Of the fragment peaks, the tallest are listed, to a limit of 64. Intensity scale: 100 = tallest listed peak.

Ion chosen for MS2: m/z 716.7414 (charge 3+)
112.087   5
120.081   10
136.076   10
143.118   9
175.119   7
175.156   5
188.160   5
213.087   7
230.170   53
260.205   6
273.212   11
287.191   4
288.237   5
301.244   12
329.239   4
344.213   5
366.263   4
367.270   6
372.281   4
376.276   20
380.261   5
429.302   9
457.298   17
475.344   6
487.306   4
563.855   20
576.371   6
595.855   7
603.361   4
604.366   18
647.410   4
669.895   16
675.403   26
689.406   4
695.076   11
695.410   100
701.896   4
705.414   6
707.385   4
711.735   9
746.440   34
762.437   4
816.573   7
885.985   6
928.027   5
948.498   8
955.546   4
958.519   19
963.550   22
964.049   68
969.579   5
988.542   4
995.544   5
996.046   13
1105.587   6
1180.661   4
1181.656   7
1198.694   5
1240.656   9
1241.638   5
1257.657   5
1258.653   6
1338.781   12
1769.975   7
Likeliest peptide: (+229.16)-GGLFAAPDFYM(+15.99)K(+229.16)K(+229.16) (confidence 0.99)
Formula: C93[13C]12H161N18[15N]3O24S
Calculated monoisotopic mass: 2147.2058 Da
Bond coverage: 10 of 12
Taxon: Synechococcus elongatus
Stretches of unproven order: P7-D8, Y10-M11
Fragment assignments: 695.410 parent-CH4SO+++, 230.170 tag ion, 746.440 b6, 675.403 b5, 563.855 y5-CH4SO++, 376.276 y1, 958.519 b8, 604.366 b4, 457.298 b3, 669.895 y7-CH4SO++, 1338.781 y7-CH4SO, 136.076 imm(Y), 120.081 imm(F), 429.302 a3, 595.855 y5++, 816.573 y3-CH4SO, 1105.587 b9, 576.371 a4, 367.270 y2++, 344.213 b2, 647.410 a5, 701.896 y7++, 287.191 b1

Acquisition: Origin (species): Synechococcus elongatus PCC 7942 = FACHB-805. The study asks how the circadian clock controls glycogen metabolism in the cyanobacterium Synechococcus elongatus PCC 7942, focusing on rhythmic condensation of glycogen synthase GlgA. Cells collected at dawn and dusk were separated into insoluble pellet and soluble supernatant fractions, and their proteomes were compared by TMT-labelled quantitative proteomics. Experimental condition: strain: PCC 7942; time: dusk; extract: insoluble pellet fraction. Cleavage enzyme: trypsin. How were the spectra acquired? On Orbitrap Fusion Lumos, using HCD.